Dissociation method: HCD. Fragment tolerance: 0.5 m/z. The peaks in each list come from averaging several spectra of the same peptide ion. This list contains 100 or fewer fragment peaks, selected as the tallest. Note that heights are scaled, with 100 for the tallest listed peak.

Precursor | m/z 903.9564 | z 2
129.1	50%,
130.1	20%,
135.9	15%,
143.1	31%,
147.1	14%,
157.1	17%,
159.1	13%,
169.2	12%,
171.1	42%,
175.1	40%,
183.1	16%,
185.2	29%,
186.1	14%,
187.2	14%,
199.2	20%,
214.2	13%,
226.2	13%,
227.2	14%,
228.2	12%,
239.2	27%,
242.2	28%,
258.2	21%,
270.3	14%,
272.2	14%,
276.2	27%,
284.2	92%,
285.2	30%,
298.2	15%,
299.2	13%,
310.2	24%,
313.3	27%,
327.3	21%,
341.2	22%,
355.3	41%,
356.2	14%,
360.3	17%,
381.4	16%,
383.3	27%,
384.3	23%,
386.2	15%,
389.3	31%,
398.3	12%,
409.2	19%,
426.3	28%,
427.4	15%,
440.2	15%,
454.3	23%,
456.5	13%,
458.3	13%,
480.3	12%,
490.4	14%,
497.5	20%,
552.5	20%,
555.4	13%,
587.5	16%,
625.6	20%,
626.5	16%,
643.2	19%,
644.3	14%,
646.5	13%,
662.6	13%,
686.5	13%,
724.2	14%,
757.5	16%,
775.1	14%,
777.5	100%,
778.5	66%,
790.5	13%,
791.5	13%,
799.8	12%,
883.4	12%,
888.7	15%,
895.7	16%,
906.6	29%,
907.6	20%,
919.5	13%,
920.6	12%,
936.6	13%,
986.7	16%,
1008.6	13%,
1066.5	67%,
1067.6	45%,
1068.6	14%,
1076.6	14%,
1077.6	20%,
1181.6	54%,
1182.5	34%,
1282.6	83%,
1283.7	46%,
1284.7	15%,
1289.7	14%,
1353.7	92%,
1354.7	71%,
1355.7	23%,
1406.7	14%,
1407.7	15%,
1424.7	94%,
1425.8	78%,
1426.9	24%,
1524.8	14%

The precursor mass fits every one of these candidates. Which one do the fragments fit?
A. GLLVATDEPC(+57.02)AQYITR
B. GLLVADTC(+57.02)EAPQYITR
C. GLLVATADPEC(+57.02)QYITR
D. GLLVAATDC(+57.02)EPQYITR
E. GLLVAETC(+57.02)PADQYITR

Option D: GLLVAATDC(+57.02)EPQYITR.

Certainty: 99%
Fragment ions: {"a2": 143.1, "y1-H2O": 157.1, "b2": 171.1, "y1": 175.1, "y2-H2O": 258.2, "y2": 276.2, "b3": 284.2, "b4": 383.3, "y3": 389.3, "b5": 454.3, "y4": 552.5, "y6": 777.5, "b9-H2O": 883.4, "y7": 906.6, "y7 isotope": 907.6, "y8": 1066.5, "y8 isotope": 1067.6, "y9": 1181.6, "y9 isotope": 1182.5, "y10": 1282.6, "y10 isotope": 1283.7, "y11": 1353.7, "y11 isotope": 1354.7, "y12-H2O": 1406.7, "y12-NH3": 1407.7, "y12": 1424.7, "y12 isotope": 1425.8}